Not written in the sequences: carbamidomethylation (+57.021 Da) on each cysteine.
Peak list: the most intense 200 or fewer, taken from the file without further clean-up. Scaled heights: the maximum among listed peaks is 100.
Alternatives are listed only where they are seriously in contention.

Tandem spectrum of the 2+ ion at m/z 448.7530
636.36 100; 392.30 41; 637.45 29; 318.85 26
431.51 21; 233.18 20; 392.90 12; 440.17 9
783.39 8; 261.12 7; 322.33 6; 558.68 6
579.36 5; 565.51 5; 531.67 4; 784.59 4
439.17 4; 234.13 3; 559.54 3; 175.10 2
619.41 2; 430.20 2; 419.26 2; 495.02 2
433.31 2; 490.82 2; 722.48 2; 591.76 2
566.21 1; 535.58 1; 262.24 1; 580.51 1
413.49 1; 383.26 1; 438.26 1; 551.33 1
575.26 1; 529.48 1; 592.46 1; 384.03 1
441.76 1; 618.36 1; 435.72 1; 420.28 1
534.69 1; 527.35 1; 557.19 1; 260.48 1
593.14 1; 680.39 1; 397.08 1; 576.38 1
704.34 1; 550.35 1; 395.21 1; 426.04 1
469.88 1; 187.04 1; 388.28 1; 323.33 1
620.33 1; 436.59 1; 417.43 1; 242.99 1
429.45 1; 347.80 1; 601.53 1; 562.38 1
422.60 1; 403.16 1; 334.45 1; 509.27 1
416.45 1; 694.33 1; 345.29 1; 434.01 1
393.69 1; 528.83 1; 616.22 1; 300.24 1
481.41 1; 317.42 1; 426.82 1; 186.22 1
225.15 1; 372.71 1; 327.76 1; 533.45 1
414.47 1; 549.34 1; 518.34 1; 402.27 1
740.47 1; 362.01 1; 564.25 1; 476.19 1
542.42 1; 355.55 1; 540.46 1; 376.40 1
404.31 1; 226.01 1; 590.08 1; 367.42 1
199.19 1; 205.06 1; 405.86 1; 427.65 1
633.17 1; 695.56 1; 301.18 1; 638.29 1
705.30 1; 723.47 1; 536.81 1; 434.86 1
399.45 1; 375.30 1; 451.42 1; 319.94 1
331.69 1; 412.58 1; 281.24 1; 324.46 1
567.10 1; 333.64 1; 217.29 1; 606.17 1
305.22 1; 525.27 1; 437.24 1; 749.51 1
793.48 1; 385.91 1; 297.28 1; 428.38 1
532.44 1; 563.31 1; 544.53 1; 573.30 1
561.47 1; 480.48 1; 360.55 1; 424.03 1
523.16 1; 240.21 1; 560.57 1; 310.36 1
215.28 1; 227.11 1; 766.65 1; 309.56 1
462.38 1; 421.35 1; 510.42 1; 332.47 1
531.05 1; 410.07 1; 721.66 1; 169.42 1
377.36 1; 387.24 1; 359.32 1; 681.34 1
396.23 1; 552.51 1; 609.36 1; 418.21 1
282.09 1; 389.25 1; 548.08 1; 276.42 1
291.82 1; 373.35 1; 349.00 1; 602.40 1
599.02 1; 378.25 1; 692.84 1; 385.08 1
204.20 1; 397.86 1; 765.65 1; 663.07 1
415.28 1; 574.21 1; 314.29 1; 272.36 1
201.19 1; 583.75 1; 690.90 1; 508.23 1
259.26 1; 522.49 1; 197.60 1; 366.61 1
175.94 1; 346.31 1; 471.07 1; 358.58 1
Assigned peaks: y1 +R = 175.10, y2 +F = 322.33, y4 +EK = 579.36, y5 +G = 636.36, y5^2 = 318.85, y6 +F = 783.39, y6^2 = 392.30, b2 +LF = 261.12, y3-NH3 = 433.31, y5-NH3 = 619.41, b4-NH3 = 430.20, a2 = 233.18, a4 = 419.26, y4 M+1 = 580.51, y5-NH3 M+1 = 620.33, y5 M+1 = 637.45, y6 M+1 = 784.59
Proposed peptide: LFGEKFR (probable, 95%)
Modifications: none
Chemical formula: C43H65N11O10
Theoretical neutral mass: 895.4916 Da
Bonds covered: 5 of 6
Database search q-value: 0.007
From protein: Leukotriene A-4 hydrolase (Lta4h, P24527)
Residues: 333-339
Residues the ladder does not order: E4-K5

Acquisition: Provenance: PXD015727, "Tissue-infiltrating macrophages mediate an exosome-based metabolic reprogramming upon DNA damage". This sample is of Mus musculus origin. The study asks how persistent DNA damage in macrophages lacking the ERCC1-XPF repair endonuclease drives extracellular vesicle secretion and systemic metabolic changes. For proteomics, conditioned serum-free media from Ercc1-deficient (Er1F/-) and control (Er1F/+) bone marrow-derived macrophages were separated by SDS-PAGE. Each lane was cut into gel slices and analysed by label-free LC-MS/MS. The sample: run type: fraction series; material: bone marrow-derived macrophage conditioned medium; medium: serum-free medium; time: 24 hours culture; extract: SDS-PAGE gel slices, in-gel trypsin digest. The protein sample was treated with trypsin for digestion. Spectra were acquired on LTQ Orbitrap. Fragment m/z values are accurate only to about 0.5.